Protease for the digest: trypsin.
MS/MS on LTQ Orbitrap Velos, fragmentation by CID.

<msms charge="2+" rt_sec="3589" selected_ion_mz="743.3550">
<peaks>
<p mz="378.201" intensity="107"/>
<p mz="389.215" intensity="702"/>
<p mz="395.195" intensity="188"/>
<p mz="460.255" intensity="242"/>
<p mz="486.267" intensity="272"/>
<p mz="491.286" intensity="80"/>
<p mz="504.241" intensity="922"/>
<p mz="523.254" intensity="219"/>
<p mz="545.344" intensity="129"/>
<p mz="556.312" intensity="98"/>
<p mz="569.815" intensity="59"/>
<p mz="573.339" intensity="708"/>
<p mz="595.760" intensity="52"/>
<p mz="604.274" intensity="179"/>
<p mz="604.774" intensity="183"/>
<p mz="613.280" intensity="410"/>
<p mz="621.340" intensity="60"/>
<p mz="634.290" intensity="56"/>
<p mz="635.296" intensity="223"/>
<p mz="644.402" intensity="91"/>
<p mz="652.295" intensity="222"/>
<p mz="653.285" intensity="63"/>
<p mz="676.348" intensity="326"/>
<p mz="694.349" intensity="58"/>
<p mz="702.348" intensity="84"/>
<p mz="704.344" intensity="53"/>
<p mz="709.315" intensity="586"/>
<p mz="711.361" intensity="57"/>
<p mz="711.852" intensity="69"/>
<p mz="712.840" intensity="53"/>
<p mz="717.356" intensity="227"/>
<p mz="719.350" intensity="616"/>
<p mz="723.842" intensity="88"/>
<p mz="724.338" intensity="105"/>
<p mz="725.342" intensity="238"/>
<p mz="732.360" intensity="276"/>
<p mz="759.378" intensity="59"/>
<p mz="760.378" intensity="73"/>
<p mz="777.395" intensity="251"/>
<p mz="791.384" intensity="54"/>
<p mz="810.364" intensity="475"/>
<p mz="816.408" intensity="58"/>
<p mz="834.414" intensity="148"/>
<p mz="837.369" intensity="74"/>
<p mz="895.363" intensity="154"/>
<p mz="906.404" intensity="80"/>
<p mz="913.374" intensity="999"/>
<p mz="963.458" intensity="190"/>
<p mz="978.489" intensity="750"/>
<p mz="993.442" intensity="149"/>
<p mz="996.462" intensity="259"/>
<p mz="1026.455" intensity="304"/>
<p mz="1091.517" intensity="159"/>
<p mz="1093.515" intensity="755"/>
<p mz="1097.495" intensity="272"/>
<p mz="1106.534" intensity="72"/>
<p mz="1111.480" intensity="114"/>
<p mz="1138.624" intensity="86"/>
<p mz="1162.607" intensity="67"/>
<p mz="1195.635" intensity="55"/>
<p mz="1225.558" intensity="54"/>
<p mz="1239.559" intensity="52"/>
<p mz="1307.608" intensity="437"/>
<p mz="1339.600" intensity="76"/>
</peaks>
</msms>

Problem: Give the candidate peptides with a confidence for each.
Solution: LFQALCTGEQM[+15.9949]TK - 99%

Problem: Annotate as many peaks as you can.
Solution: b3 at 389.215, y3 at 395.195, b4 at 460.255, y4 at 523.254, a5 at 545.344, b5-NH3 at 556.312, b5 at 573.339, y11-H2O++ at 604.274, y11-H2O++ M+1 at 604.774, y11++ at 613.280, y5-H2O at 634.290, y5 at 652.295, b6 at 676.348, y6 at 709.315, p-CH4SO++ at 711.361, b7-H2O at 759.378, b7 at 777.395, y7 at 810.364, b8-H2O at 816.408, b8 at 834.414, y8-H2O at 895.363, y8 at 913.374, b9 at 963.458, y9 at 1026.455, b10 at 1091.517, y10 at 1097.495, y11 at 1225.558, b12 at 1339.600

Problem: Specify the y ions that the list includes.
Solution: y3, y4, y5, y6, y7, y8, y9, y10 and y11.